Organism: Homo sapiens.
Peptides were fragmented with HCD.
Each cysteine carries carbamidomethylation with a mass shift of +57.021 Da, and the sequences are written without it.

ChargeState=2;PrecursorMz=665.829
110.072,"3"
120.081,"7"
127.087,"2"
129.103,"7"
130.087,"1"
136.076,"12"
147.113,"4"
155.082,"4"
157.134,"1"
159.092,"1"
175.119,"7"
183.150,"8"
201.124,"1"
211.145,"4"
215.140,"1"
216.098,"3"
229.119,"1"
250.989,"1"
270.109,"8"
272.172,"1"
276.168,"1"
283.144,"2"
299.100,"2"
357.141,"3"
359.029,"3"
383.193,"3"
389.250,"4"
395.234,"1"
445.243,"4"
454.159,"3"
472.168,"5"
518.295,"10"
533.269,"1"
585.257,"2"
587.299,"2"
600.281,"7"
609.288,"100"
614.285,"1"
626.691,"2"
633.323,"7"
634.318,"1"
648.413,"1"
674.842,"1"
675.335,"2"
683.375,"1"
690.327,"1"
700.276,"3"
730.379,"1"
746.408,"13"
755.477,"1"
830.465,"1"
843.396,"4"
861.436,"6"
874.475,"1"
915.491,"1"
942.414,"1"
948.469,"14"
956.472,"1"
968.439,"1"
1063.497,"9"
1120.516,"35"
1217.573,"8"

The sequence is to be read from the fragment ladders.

From precursor m/z 665.829 and charge 2+, the neutral mass comes to 1329.643 Da.

y ladder, read from the C-terminal end, beginning with water plus a proton (19.018):
y1 175.119: +156.101 = R
y2 276.168: +101.049 = T
y3 389.250: +113.082 = L/I
y4 518.295: +129.045 = maybe E
y5 633.323: +115.028 = D
y6 746.408: +113.085 = L/I
y7 861.436: +115.028 = D
y8 948.469: +87.033 = S
y9 1063.497: +115.028 = D
y10 1120.516: +57.019 = G
y11 1217.573: +97.057 = P
What is left from the last y ion to MH+: 113.08 = L/I

From a start of one proton (1.007), the b ions read from the N-terminal end:
b2 211.145: +210.138 = a mass that would fit L/I + P
b4 383.193: +172.048 = a mass that would fit D + G
b6 585.257: +202.064 = a mass that would fit A + M, or D + S
b(n) 942.414: +357.157 = a gap that this step does not resolve
Step from the final b ion to the whole peptide (MH+ - H2O): 370.23 = a gap that this step does not resolve

Result: LPGDSDLD(129.045 Da)LTR, incomplete where a mass is shown. I and L are not distinguished.

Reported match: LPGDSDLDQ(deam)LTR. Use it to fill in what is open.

129.045 Da is Q(deam), whose residues add up to 129.043.
Its calculated mass is 1329.641 Da, and the precursor gives 1329.643.

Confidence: 0.99
What each peak is: y1 175.12, y2 276.17, y3 389.25, y4 518.30, y5 633.32, y6 746.41, y7 861.44, y8 948.47, y9 1063.50, y10 1120.52, y11 1217.57, y11++ 609.29, b2 211.15, b4 383.19, b6 585.26, b9 942.41, y11-H2O++ 600.28, a2 183.15, internal PG-CO 127.09, internal PG 155.08, internal DL-CO 201.12, internal LT 215.14, internal DL 229.12, internal PGD 270.11, internal PGDS 357.14, internal PGDSD 472.17